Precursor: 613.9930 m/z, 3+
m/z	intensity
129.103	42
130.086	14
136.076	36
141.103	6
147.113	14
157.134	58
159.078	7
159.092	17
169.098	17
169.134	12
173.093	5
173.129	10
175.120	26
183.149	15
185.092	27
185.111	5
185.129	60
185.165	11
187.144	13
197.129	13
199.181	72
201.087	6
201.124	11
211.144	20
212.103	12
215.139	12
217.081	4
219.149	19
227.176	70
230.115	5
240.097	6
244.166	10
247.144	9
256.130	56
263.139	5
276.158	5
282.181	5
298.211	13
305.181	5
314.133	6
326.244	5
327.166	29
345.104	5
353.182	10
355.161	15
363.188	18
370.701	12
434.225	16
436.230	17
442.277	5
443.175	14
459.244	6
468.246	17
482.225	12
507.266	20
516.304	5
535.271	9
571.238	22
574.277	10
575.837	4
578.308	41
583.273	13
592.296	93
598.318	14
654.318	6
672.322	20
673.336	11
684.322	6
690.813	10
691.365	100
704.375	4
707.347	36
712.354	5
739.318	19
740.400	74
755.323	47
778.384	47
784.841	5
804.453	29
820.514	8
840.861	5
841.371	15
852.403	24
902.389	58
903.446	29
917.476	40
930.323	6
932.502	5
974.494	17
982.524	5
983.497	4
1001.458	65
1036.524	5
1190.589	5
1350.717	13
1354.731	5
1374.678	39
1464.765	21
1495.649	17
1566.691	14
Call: AILPAPSEEQIVGTASEK (prob. 0.99)
Modifications: none | Explained intensity: 35% | Measured neutral mass: 1838.957 Da | Order not shown by the fragments: A1-I2, P4-A5, P6-S7
Ion assignments:
691.365 → y7+
592.296 → y6+
185.129 → b2+
157.134 → a2+
256.130 → int(APS)
129.103 → y1-H2O+
1374.678 → y13+
804.453 → y8+
571.238 → int(PSEEQ)
363.188 → y3+
434.225 → y4+
130.086 → y1-NH3+
147.113 → y1+
443.175 → int(PSEE)
298.211 → b3+
212.103 → int(GTA-H2O)
482.225 → int(PAPSE)
574.277 → y6-H2O+
353.182 → int(PAPS)
535.271 → y5+
314.133 → int(PSE)
684.322 → int(PSEEQI)
932.502 → y9+
276.158 → y2+
1190.589 → y11+
282.181 → int(LPA)
230.115 → int(GTA)
173.093 → y3-H2O++
1036.524 → b10+

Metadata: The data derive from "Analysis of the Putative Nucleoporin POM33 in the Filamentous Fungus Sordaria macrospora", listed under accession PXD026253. Organism(s): Sordaria macrospora. Experimental condition: material: mycelium; medium: biomalt maize medium (BMM), liquid; time: 3 days growth; extract: anti-TagRFP-T pulldown, in-gel tryptic digest. Protein digestion was performed with trypsin. The experiment used Q Exactive HF as its mass spectrometer. Fragments with a clear isotope pattern were recalculated as singly charged ions.